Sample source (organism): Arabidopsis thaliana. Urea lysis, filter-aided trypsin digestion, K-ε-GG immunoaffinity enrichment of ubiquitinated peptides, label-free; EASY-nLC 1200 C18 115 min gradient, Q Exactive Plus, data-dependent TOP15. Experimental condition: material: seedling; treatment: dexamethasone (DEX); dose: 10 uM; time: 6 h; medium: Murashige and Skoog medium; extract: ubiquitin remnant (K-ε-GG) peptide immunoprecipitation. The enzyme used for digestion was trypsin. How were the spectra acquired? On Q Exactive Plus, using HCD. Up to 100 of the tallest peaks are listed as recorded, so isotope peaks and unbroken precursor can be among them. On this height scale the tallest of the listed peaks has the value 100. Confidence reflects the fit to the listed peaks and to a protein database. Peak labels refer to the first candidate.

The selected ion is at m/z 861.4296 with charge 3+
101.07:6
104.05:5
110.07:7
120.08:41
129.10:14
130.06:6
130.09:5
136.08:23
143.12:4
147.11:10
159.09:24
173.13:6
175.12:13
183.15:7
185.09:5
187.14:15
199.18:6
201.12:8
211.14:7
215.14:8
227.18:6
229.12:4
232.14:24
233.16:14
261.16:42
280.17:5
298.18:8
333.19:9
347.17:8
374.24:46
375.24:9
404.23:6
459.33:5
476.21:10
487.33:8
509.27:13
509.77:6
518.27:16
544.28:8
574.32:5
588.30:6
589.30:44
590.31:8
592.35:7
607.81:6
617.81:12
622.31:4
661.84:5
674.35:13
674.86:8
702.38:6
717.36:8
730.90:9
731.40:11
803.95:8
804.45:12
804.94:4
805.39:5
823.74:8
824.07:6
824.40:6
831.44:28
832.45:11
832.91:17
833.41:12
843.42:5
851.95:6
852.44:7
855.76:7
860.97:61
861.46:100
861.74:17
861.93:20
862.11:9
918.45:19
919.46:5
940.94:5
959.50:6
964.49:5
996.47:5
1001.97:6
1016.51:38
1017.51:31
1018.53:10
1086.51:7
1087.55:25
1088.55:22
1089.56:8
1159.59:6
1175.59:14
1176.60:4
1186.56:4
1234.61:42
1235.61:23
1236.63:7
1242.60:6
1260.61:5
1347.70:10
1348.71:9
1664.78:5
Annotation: immonium Q 101.07, immonium F 120.08, immonium Y 136.08, immonium W 159.09, int(SL-CO) 173.13, y1 175.12, a2 183.15, int(PS) 185.09, int(SL) 201.12, b2 211.14, y2 232.14, b3-H2O 280.17, b3 298.18, y3 333.19, y4 404.23, y8^2 509.27, y8^2+i 509.77, y5 518.27, b5 574.32, y10^2 588.30, y6 589.30, y6+i 590.31, y11^2 661.84, b6 702.38, y7 831.44, y15^2 832.91, y15^2+i 833.41, prec-NH3^3 855.76, b8 918.45, b8+i 919.46, y17^2 940.94, y18-NH3^2 996.47, y19^2 1086.51, y10 1175.59, y10+i 1176.60, y21^2 1186.56, b12-H2O 1242.60, b12 1260.61
Best candidate: LPSLYQTDPSGTFSAWK(gg)ANATGR, 99%
PTMs: a diglycine remnant of ubiquitin on K17
Molecular formula: C114H172N32O37
Theoretical neutral mass: 2581.2561 Da
Error: +4.2 ppm
Backbone bonds with an ion: 16 of 22